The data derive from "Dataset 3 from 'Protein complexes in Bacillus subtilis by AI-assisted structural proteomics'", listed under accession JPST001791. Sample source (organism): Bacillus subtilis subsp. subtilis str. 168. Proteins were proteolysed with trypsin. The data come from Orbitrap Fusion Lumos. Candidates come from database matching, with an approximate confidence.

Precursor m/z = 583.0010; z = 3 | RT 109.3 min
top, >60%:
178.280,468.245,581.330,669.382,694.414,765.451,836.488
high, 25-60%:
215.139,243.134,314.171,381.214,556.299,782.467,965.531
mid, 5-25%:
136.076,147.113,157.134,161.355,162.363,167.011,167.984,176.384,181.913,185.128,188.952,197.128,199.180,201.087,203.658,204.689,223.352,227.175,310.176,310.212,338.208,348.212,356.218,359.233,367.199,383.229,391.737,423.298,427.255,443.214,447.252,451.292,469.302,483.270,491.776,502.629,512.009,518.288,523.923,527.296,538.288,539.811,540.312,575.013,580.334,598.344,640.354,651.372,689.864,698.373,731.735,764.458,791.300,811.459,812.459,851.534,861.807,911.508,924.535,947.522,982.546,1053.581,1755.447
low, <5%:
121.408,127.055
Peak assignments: 136.076 = imm Y; 147.113 = y1; 157.134 = int(AI-CO); 185.128 = int(AI); 199.180 = int(II-CO); 201.087 = int(EA); 215.139 = a2; 227.175 = int(II); 243.134 = b2; 310.176 = y2; 314.171 = int(IEA); 338.208 = b3-H2O; 356.218 = b3; 381.214 = y3; 383.229 = y7++; 427.255 = int(IIEA); 443.214 = int(EAIE); 451.292 = b4-H2O; 468.245 = y4; 469.302 = b4; 483.270 = y9++; 539.811 = y10++; 540.312 = y10++ 13C; 580.334 = b5-H2O; 581.330 = y5; 598.344 = b5; 651.372 = b6-H2O; 669.382 = b6; 694.414 = y6; 764.458 = b7-H2O; 765.451 = y7; 782.467 = b7; 836.488 = y8; 911.508 = b8; 947.522 = y9-H2O; 965.531 = y9; 982.546 = b9; 1053.581 = b10
Call: EIIIEAIEAALISAYK (0.99)
PTMs: none | Precursor mass error: -0.2 ppm | Matched intensity: 71% | Backbone bonds with an ion: 14 of 15 | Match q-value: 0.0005 | Organism: Bacillus subtilis | Precursor neutral mass: 1745.981 Da